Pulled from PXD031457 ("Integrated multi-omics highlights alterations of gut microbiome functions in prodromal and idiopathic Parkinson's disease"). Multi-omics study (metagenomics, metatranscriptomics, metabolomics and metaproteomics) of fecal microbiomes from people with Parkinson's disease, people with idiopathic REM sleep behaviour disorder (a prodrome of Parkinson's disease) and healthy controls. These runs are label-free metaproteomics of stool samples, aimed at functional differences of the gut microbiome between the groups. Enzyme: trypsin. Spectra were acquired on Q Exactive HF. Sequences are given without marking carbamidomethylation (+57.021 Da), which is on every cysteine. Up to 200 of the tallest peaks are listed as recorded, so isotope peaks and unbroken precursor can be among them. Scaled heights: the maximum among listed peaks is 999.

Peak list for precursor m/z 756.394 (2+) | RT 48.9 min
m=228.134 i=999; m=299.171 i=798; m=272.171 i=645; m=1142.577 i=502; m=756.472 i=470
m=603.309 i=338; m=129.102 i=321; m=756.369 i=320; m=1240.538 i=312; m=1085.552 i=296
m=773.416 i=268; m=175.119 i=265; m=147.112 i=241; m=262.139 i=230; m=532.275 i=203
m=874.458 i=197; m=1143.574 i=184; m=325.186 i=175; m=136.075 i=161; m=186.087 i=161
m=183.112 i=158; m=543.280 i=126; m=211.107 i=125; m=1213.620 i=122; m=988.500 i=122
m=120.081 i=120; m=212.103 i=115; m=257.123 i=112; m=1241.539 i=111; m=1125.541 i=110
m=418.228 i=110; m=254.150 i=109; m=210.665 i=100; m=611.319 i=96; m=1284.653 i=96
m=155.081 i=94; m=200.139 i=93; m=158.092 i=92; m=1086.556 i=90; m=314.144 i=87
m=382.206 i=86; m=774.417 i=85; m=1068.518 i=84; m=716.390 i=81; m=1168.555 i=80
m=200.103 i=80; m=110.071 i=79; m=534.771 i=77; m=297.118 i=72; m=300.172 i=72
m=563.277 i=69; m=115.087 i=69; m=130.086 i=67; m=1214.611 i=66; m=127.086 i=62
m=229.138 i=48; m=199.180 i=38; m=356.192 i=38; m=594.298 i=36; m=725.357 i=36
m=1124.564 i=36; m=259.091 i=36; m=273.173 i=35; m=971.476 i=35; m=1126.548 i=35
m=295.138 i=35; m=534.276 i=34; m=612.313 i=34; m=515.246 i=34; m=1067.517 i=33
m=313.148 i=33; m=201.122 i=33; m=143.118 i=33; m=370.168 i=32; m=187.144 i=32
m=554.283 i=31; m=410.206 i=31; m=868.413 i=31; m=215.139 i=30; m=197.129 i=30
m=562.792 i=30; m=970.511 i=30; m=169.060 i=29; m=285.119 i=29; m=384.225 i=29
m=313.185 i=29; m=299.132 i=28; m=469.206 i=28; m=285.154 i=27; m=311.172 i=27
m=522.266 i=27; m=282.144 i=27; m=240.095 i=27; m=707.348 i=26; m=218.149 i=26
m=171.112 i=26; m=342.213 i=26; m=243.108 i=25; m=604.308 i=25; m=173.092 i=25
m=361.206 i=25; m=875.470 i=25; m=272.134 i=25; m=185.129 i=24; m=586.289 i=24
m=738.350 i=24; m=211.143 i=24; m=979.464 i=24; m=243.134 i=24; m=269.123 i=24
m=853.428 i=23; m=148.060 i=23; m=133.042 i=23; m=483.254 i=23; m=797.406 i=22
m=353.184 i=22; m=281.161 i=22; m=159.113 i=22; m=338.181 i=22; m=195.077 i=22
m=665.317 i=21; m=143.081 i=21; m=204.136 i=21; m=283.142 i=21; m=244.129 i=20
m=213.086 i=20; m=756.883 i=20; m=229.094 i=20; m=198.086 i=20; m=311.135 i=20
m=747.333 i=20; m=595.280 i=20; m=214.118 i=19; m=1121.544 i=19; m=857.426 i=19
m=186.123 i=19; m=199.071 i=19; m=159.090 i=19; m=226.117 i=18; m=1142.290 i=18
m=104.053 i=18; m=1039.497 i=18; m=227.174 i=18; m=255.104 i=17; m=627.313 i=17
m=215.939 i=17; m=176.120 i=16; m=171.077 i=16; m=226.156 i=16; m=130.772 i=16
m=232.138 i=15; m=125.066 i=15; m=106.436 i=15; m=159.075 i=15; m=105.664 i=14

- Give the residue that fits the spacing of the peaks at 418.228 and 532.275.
  For a gap of 114.047, the match is asparagine (N), with residue mass 114.043.

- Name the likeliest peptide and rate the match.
  - LNAAGPNTGLANGVDK (firm)

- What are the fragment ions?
  b2	228.13
b3	299.17
y12	1142.58
y6	603.31
y1-H2O	129.10
y11	1085.55
y8	773.42
y1	147.11
y2	262.14
y5	532.28
y9	874.46
y12+i	1143.57
int(NA)	186.09
y11²⁺	543.28
b2-NH3	211.11
y13	1213.62
y10	988.50
int(PN)	212.10
int(NAA)	257.12
y12-NH3	1125.54
y4	418.23
y14	1284.65
int(GP)	155.08
a2	200.14
int(NA-CO)	158.09
y11+i	1086.56
int(NAAG)	314.14
y8+i	774.42
y11-NH3	1068.52
y7	716.39
int(AAG)	200.10
y11-NH3²⁺	534.77
b3+i	300.17
y12-NH3²⁺	563.28
int(AA-CO)	115.09
y1-NH3	130.09
int(GP-CO)	127.09
b2+i	229.14
int(GLAN)	356.19
y12-H2O	1124.56
y10-NH3	971.48
y12-NH3+i	1126.55
int(PNT-H2O)	295.14
y11-H2O²⁺	534.28
y5-NH3	515.25
int(PNT)	313.15
int(GL-CO)	143.12
int(GPNT)	370.17
b5-NH3	410.21
y12-H2O²⁺	562.79
b3-NH3	282.14
int(GL)	171.11
int(ANG)	243.11
y6+i	604.31
y3	361.21
int(LA)	185.13
y6-NH3	586.29
int(GPN)	269.12
int(PNTGL)	483.25
b4-NH3	353.18
b3-H2O	281.16
int(AA)	143.08
y2-H2O	244.13
y9-NH3	857.43
int(AGP)	226.12
int(TG)	159.08

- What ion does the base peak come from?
  Assignment for m/z 228.134: b2, i.e. the first 2 residues (LN), charge 1+.

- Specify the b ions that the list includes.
  b2 and b3.

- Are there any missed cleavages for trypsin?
  Missed sites: 0.